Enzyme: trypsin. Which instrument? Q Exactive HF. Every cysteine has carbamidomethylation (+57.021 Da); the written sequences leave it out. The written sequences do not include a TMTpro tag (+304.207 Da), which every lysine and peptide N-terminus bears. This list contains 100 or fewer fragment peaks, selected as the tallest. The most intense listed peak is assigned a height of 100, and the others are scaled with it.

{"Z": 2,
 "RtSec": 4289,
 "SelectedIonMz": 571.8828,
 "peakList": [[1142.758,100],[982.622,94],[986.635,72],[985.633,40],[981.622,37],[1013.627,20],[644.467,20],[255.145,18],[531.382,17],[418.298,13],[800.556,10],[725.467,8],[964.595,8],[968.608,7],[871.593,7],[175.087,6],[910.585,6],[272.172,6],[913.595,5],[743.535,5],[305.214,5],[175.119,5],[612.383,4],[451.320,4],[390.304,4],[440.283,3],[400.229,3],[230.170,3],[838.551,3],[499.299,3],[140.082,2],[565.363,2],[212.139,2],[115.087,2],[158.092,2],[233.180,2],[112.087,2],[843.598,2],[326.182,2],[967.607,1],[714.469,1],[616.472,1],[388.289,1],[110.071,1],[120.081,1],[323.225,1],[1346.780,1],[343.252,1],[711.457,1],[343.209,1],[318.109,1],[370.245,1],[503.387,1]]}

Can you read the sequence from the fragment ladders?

Converting the precursor at m/z 571.8828 (2+) to neutral mass gives 1141.751 Da.

y-ion series, C-terminus onward, starting at 19.018 (water plus a proton):
y1 175.119: +156.101 = R
y2 272.172: +97.053 = P
y3 343.209: +71.037 = A
y4 400.229: +57.020 = G
y5 499.299: +99.070 = V
y6 612.383: +113.084 = L/I
y7 725.467: +113.084 = L/I
From the last y ion up to MH+: 417.29 = L/I with the terminal +304.21

The b ladder begins at 1.007 (a proton) and is read from the N-terminus:
b1 418.298: +417.291 = L/I with the terminal +304.21
b2 531.382: +113.084 = L/I
b3 644.467: +113.085 = L/I
b4 743.535: +99.068 = V
b5 800.556: +57.021 = G
b6 871.593: +71.037 = A
From the last b ion to the whole peptide (MH+, less water): 253.15 = possibly P + R

LLLVGAPR matches; calculated mass 1141.751 Da. The mass differences alone cannot distinguish L from I.

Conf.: very high, 99%
Marked peaks: R-NH3 immonium 112.09, y1-NH3 158.09, y1 175.12, y2-NH3 255.15, y2 272.17, tag ion 305.21, y3-NH3 326.18, y3 343.21, a1 390.30, y4 400.23, b1 418.30, y5 499.30, a2 503.39, b2 531.38, y6 612.38, a3 616.47, b3 644.47, y7 725.47, b4 743.54, b5 800.56, a6 843.60, b6 871.59, prec 1142.76